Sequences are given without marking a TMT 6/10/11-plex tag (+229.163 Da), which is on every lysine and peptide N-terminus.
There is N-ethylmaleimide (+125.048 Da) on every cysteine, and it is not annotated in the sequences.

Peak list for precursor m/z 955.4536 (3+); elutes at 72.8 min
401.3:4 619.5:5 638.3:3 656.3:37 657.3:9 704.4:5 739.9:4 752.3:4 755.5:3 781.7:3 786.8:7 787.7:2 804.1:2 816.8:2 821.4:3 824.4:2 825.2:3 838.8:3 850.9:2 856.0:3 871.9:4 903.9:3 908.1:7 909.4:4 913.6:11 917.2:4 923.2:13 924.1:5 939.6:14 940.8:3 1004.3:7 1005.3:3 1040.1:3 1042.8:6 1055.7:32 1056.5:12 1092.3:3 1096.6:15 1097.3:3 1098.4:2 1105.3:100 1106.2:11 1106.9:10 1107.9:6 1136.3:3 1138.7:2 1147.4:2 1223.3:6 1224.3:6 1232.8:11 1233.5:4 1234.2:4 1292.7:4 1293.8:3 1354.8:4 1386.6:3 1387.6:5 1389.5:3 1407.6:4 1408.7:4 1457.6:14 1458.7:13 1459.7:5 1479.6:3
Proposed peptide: YADIESPSYMAPYDNYVPSAPER (prob. 0.90)
Modifications: only the fixed ones
Elemental formula: C126[13C]4H187N28[15N]O42S
Monoisotopic mass: 2863.3214 Da
Mass error: +6.1 ppm
Explained intensity: 51%
Bonds covered: 7 of 22
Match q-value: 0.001
Protein: Platelet-derived growth factor receptor beta (Pdgfrb, P05622)
Taxon: Mus musculus
Peaks accounted for: 401.3: y3 | 656.3: y6 | 755.5: y7 | 1147.4: y10 | 1407.6: y12 | 704.4: y12++ | 739.9: y13++ | 821.4: b5 | 1386.6: b10 | 1457.6: b11 | 1055.7: b16++ | 1105.3: b17++ | 1232.8: b20++ | 638.3: y6-H2O | 657.3: y6 iso1 | 1408.7: y12 iso1 | 1458.7: b11 iso1

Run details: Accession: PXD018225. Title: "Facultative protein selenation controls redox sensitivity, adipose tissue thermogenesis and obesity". Derived from Mus musculus. The enzyme used for digestion was trypsin. Fragmentation by CID; spectra measured on LTQ Orbitrap Velos. Fragment masses are of low resolution, good to about 0.5 m/z.